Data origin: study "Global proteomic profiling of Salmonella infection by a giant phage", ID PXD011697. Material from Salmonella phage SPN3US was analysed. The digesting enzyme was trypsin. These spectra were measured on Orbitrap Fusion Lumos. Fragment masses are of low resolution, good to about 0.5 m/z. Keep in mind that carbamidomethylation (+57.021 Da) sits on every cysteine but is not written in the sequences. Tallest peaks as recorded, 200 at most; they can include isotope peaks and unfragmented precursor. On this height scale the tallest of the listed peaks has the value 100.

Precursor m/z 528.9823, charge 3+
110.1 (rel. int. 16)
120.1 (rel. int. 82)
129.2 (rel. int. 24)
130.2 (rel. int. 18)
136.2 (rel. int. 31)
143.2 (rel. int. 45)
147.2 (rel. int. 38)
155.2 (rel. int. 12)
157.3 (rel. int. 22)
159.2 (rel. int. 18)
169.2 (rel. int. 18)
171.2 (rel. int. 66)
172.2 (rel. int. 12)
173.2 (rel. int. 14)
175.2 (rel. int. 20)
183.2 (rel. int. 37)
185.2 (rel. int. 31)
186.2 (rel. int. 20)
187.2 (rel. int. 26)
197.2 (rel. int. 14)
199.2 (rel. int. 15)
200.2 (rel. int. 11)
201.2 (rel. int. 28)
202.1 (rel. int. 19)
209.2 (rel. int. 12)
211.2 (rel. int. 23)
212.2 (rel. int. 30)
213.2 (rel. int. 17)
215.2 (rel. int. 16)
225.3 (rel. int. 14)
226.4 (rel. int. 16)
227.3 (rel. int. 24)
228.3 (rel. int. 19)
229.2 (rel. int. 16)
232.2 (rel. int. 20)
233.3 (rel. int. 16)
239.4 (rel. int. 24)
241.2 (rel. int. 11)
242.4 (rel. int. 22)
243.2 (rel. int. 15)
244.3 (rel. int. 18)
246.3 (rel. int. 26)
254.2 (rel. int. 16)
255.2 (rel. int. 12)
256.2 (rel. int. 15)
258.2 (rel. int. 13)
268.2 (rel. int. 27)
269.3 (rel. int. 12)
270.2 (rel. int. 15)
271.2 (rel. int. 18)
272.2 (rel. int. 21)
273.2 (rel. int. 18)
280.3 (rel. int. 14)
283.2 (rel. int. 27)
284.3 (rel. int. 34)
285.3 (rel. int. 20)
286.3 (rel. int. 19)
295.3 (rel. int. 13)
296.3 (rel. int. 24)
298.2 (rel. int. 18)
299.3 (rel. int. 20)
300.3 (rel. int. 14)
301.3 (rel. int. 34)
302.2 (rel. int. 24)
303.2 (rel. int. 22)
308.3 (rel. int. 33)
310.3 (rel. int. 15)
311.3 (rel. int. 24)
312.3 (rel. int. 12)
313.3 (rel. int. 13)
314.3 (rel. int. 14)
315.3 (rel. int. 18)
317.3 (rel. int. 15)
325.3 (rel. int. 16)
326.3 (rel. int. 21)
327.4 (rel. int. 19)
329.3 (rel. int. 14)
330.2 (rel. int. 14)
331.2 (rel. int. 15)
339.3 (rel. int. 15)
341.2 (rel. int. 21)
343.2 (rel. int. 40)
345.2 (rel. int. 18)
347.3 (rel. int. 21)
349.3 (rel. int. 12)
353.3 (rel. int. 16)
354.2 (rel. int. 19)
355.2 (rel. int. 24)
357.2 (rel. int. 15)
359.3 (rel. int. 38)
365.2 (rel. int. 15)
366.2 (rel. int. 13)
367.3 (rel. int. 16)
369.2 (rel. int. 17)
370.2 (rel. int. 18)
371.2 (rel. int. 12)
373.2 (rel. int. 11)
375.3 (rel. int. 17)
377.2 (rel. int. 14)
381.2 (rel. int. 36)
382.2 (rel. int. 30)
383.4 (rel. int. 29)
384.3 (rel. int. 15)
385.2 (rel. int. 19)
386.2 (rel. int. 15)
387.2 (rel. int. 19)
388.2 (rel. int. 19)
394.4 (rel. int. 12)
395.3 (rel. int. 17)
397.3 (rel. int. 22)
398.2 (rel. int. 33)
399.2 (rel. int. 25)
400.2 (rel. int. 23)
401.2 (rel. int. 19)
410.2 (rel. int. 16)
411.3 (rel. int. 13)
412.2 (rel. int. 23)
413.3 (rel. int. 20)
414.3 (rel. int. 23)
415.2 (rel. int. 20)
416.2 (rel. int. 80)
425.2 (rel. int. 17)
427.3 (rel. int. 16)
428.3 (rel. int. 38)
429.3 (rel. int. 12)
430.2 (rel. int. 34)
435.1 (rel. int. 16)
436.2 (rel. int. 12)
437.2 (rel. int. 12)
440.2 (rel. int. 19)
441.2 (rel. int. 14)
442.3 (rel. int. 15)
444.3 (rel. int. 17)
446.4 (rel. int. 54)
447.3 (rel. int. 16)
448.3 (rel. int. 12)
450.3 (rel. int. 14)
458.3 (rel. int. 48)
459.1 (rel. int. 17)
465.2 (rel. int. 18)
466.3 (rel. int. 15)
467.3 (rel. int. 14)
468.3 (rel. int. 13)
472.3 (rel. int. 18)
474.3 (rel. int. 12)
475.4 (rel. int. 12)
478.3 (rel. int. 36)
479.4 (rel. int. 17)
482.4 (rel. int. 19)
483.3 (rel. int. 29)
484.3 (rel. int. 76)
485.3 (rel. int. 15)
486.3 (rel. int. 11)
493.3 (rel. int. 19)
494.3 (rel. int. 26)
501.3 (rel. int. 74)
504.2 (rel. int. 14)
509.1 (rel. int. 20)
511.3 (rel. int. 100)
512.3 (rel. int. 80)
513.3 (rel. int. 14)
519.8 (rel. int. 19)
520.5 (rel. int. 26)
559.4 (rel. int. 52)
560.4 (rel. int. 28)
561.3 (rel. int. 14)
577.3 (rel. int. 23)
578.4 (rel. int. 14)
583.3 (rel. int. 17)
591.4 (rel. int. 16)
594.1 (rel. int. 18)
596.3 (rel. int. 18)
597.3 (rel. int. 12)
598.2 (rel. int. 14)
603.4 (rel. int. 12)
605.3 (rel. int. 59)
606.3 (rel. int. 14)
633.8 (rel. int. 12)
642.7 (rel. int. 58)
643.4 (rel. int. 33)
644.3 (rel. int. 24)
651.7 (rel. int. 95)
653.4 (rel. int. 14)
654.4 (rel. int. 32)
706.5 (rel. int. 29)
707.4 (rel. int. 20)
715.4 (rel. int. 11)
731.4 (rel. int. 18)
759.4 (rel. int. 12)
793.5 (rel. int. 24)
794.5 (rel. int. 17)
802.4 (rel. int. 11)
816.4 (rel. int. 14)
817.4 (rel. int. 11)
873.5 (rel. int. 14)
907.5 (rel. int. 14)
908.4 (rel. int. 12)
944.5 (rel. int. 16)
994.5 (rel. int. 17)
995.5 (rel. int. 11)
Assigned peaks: y12^2 at 651.7, imm(F) at 120.1, b2 at 171.2, y4 at 446.4, y5 at 559.4, a2 at 143.2, y3 at 359.3, y1 at 147.2, b5 at 478.3, b4 at 381.2, b3 at 284.3, y6 at 706.5, y2 at 246.3, y7 at 793.5, y9 at 994.5, y4 isotope at 447.3, b6 at 591.4, a3 at 256.2, y8 at 907.5, y9 isotope at 995.5
Assignment: VALPPLSNSFISLVK
Confidence: very strong, 99%
Modifications: none
Molecular formula: C75H125N17O20
Precursor error: -2.3 ppm
Matched intensity: 17%
Precursor neutral mass: 1583.925 Da
Residues whose order the peaks leave open: V1-A2